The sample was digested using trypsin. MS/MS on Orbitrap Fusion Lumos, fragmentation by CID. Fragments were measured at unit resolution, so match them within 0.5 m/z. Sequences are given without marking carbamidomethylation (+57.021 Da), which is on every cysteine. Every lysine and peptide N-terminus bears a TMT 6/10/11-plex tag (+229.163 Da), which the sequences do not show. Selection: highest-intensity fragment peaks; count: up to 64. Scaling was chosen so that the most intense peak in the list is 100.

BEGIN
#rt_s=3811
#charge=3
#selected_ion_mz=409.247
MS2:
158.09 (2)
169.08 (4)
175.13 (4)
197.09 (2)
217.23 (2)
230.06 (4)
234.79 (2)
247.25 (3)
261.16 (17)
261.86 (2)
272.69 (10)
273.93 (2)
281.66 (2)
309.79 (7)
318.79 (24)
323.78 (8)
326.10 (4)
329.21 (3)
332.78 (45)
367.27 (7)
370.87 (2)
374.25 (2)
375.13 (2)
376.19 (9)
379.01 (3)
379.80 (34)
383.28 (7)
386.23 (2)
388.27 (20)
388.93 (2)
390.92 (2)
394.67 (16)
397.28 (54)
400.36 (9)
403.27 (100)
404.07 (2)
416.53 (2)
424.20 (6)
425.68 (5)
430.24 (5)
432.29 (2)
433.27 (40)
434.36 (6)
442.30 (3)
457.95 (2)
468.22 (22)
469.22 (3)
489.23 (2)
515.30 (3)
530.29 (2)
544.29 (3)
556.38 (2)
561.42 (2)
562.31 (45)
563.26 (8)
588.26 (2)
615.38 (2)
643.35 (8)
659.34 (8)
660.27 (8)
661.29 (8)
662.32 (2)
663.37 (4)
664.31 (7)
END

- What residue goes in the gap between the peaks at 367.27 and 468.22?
  Here the gap is 100.95, a match for threonine (T) with its residue mass of 101.05.

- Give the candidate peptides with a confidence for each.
  HTPVEGK, 99%

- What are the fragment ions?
  376.19 y1, 433.27 y2, 562.31 y3, 661.29 y4, 379.80 y5++, 430.24 y6++, 367.27 b1, 468.22 b2, 664.31 b4, 332.78 b4++, 397.28 b5++, 425.68 b6++, 544.29 y3-H2O, 643.35 y4-H2O, 388.27 b5-H2O++, 403.27 prec-H2O+++, 434.36 y2 iso1, 469.22 b2 iso1, 563.26 y3 iso1, 662.32 y4 iso1

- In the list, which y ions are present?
  y1, y2, y3, y4, y5 and y6.

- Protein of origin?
  GrpE protein homolog 1, mitochondrial (Grpel1, P97576), residues 180 to 186.

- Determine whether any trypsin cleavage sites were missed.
  Zero missed sites.

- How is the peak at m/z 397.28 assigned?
  The signal at m/z 397.28 corresponds to b5++, namely the first 5 residues (HTPVE), charge 2+.